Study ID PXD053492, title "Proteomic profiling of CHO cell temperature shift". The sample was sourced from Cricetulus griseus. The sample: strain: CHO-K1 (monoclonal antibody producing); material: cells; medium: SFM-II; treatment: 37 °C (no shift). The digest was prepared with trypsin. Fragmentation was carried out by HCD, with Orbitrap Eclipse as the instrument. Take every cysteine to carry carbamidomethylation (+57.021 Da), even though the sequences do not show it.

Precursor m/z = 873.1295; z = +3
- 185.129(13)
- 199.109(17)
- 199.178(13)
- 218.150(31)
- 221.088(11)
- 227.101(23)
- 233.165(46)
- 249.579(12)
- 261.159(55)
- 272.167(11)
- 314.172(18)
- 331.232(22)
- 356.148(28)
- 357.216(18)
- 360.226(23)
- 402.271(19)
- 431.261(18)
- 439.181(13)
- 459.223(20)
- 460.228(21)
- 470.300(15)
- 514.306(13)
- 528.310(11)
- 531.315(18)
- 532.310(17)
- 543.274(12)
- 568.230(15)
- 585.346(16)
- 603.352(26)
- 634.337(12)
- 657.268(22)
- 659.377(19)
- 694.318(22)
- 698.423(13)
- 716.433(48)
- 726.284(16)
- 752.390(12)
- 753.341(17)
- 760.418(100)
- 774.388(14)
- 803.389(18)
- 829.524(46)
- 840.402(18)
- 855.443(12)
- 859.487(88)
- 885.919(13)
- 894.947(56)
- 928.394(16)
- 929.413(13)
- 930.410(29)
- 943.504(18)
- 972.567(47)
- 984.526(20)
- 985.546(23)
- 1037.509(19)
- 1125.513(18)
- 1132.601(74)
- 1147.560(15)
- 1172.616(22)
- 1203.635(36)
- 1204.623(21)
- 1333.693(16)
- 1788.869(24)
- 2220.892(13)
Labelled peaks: 185.129 internal AL; 199.109 internal PE-CO; 218.150 y2+; 227.101 internal PE; 233.165 a2+; 261.159 b2+; 314.172 internal EAL; 331.232 y3+; 360.226 b3+; 402.271 y4+; 431.261 b4+; 514.306 b5-H2O+; 531.315 y5+; 532.310 b5+; 585.346 b6-H2O+; 603.352 b6+; 657.268 internal PEETEA; 659.377 y6+; 698.423 b7-H2O+; 716.433 b7+; 760.418 y7+; 829.524 b8+; 859.487 y8+; 885.919 y16-H2O++; 894.947 y16++; 972.567 y9+; 1132.601 y10+; 1203.635 y11+; 1788.869 y16+
Potential peptides: {"LFVATALLPEETEACLVTQEALAK": "99%"}
Elemental formula: C117H193N27O38S; Theoretical neutral mass: 2616.3721 Da; Precursor error: -2.1 ppm; Matched intensity: 62%; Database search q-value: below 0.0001; Measured neutral mass: 2616.367 Da; Residues whose order the peaks leave open: L1-F2, P9-E13, A23-K24